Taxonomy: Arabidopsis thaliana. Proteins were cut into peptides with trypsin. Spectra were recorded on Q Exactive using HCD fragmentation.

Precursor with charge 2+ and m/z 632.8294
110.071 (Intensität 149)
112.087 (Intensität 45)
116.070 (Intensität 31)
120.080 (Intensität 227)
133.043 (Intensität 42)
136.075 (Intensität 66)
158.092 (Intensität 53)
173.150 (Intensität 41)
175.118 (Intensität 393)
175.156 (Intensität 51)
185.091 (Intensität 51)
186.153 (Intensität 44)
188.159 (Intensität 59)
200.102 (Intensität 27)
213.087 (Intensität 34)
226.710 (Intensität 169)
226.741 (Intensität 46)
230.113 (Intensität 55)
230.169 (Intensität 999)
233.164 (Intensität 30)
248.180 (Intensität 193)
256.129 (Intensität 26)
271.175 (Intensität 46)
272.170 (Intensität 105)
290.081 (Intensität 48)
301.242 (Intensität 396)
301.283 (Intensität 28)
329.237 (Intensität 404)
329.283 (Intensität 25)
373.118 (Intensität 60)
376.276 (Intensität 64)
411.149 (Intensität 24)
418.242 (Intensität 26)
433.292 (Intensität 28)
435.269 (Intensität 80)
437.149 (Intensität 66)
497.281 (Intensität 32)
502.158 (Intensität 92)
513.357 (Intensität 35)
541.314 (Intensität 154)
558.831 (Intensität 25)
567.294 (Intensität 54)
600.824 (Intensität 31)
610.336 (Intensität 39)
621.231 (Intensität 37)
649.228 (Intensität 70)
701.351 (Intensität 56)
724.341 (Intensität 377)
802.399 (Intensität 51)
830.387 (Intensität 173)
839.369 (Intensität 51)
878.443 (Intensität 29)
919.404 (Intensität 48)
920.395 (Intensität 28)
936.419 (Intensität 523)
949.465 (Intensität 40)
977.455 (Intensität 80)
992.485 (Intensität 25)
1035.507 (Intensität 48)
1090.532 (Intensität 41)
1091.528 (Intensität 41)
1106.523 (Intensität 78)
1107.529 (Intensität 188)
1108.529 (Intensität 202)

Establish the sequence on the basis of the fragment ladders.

In neutral form, the 2+ precursor at m/z 632.8294 has a mass of 1263.644 Da.

y series, reading in from the C-terminus, initial value water plus a proton (19.018):
y1 175.118: +156.100 = R
y3 435.269: +260.151 = a gap that may be F + L/I (this step gives no order)
y5 724.341: +289.072 = a gap that may be C(+57.02) + E (this step gives no order)
y6 839.369: +115.028 = D
y7 936.419: +97.050 = P
Beyond the last y ion, up to the whole peptide (MH+): 328.23 = V with the terminal +229.16

b series, reading in from the N-terminus, initial value a proton (1.007):
b1 329.237: +328.230 = V with the terminal +229.16
b3 541.314: +212.077 = a gap that may be D + P (this step gives no order)
b4 701.351: +160.037 = C(+57.02)
b5 830.387: +129.036 = E
b6 977.455: +147.068 = F
b7 1090.532: +113.077 = L/I
Step from the last b ion to MH+ less water: 156.11 = R

The matched sequence, (tmt)-VPDC(cam)EFIR, has a theoretical mass of 1263.648 Da. The masses do not tell L from I, so that choice is not read from the ladders.

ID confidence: 0.99
Annotated peaks: 112.09 (R-17 immonium), 120.08 (F immonium), 133.04 (C(cam) immonium), 158.09 (y1-17), 175.12 (y1), 185.09 (internal PD-28), 213.09 (internal PD), 230.17 (intact tag), 271.18 (y2-17), 290.08 (internal C(cam)E), 301.24 (a1), 329.24 (b1), 373.12 (internal PDC(cam)), 418.24 (y3-17), 435.27 (y3), 437.15 (internal C(cam)EF), 502.16 (internal PDC(cam)E), 541.31 (b3), 649.23 (internal PDC(cam)EF), 701.35 (b4), 724.34 (y5), 802.40 (a5), 830.39 (b5), 839.37 (y6), 936.42 (y7), 949.47 (a6), 977.46 (b6), 1090.53 (b7), 1091.53 (b7 M+1)